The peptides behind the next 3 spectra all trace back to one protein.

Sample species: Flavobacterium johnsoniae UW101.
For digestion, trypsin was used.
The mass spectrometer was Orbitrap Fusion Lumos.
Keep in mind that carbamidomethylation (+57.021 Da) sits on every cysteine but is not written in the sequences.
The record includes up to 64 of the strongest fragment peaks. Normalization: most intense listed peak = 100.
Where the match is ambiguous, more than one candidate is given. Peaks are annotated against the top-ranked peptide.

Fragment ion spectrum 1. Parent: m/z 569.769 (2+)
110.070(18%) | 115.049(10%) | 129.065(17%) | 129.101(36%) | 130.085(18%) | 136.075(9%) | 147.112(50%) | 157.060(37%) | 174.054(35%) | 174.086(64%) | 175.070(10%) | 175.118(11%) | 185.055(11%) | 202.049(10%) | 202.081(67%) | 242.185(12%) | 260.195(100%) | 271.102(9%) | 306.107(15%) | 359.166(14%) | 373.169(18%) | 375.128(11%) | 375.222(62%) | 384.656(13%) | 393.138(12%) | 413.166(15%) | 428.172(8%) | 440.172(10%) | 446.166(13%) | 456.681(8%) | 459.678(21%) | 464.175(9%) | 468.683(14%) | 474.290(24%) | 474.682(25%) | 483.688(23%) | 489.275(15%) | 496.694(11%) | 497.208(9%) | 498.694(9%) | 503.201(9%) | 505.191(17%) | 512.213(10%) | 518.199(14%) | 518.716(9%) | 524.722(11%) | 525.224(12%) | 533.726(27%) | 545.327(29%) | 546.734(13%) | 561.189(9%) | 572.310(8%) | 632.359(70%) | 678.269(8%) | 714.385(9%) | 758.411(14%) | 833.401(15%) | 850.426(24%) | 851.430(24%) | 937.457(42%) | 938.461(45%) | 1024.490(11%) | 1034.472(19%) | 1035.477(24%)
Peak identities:
147.112 → y1 +K
260.195 → y2 +L
375.222 → y3 +D
474.290 → y4 +V
545.327 → y5 +A
632.359 → y6 +S
850.426 → y7 +W(diox)
937.457 → y8 +S
1024.490 → y9 +S
202.081 → b2 +NS
129.101 → y1-H2O
130.085 → y1-NH3
242.185 → y2-H2O
833.401 → y7-NH3
185.055 → b2-NH3
271.102 → b3-H2O
174.086 → a2
157.060 → internal SS-H2O
175.070 → internal SS
306.107 → internal SW(diox)
373.169 → internal SAVD
375.128 → internal SSW(diox)-H2O
393.138 → internal SSW(diox)
464.175 → internal SW(diox)SA
851.430 → y7 isotope
938.461 → y8 isotope
Candidate sequences: {"NSSW(diox)SAVDLK": "fairly confident, 90%"}

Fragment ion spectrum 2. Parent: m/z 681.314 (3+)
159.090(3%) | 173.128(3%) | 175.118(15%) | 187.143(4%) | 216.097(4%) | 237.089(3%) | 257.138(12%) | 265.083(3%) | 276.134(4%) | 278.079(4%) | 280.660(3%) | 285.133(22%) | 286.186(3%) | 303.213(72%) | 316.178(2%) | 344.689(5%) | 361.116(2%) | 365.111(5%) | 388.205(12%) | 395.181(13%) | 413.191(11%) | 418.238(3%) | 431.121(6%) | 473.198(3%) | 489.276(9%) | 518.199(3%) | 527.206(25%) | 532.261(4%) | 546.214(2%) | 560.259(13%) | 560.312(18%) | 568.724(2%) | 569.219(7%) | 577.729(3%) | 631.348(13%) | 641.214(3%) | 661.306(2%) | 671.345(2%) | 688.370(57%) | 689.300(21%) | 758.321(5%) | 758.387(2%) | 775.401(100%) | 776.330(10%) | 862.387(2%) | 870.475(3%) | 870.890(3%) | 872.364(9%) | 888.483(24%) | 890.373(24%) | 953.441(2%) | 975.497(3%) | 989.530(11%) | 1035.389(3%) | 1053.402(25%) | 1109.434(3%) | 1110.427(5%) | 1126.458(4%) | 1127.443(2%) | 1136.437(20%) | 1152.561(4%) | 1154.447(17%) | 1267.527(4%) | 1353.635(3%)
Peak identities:
175.118 → y1 +R
303.213 → y2 +K
418.238 → y3 +D
489.276 → y4 +A
560.312 → y5 +A
280.660 → y5++
631.348 → y6 +A
316.178 → y6++
688.370 → y7 +G
344.689 → y7++
775.401 → y8 +S
388.205 → y8++
888.483 → y9 +L
989.530 → y10 +T
1152.561 → y11 +M(diox)
1353.635 → y13 +SN
285.133 → b2 +HF
413.191 → b3 +Q
560.259 → b4 +F
689.300 → b5 +E
776.330 → b6 +S
890.373 → b7 +N
1053.402 → b8 +M(diox)
527.206 → b8++
1154.447 → b9 +T
577.729 → b9++
1267.527 → b10 +L
286.186 → y2-NH3
671.345 → y7-NH3
870.475 → y9-H2O
870.890 → y16-NH3++
395.181 → b3-H2O
758.321 → b6-H2O
872.364 → b7-H2O
1035.389 → b8-H2O
518.199 → b8-H2O++
1136.437 → b9-H2O
568.724 → b9-H2O++
569.219 → b9-NH3++
257.138 → a2
532.261 → a4
661.306 → a5
1126.458 → a9
216.097 → internal SGA
237.089 → internal M(diox)T-CO
265.083 → internal M(diox)T
276.134 → internal FQ
278.079 → internal NM(diox)
365.111 → internal SNM(diox)
Candidate sequences: {"HFQFESNM(diox)TLSGAAADKR": "fairly confident, 90%"}

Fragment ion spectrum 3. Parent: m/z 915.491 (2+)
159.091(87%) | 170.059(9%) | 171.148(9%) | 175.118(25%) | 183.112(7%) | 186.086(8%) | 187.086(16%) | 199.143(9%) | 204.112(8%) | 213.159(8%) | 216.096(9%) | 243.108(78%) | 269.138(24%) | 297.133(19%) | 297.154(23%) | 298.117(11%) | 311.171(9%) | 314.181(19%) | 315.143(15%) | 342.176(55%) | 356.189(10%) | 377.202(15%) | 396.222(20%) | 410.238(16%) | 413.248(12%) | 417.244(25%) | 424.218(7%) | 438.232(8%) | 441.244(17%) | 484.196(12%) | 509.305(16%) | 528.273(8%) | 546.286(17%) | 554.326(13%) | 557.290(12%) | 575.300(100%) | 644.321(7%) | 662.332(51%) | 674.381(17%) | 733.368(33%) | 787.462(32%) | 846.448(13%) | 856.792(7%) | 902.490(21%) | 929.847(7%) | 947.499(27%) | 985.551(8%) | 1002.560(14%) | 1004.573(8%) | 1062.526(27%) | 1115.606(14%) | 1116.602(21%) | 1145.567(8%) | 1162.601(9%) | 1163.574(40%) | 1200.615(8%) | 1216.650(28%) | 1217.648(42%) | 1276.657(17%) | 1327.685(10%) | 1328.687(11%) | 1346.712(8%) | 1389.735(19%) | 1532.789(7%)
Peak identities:
377.202 → y3 +TEK
575.300 → y5 +PT
662.332 → y6 +S
733.368 → y7 +A
846.448 → y8 +L
947.499 → y9 +T
1062.526 → y10 +N(deam)
1163.574 → y11 +T
1276.657 → y12 +L
1389.735 → y13 +L
243.108 → b3 +GGQ
342.176 → b4 +V
441.244 → b5 +V
554.326 → b6 +L
557.290 → y5-H2O
644.321 → y6-H2O
1145.567 → y11-H2O
424.218 → b5-NH3
314.181 → a4
413.248 → a5
171.148 → internal VV-CO
186.086 → internal GQ
199.143 → internal VV
213.159 → internal VL
Candidate sequences: {"GGQVVLLTN(deam)TLASPTTEK": "confident, 99%"}

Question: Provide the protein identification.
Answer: 4Fe-4S ferredoxin, iron-sulfur binding domain protein (Fjoh_1635, A5FJF2).

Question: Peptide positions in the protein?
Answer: NSSWSAVDLK (158-167), GGQVVLLTNTLASPTTEK (179-196), HFQFESNMTLSGAAADKR (279-296).

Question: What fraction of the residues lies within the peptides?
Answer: The covered part amounts to 46 of 1019 residues (5%).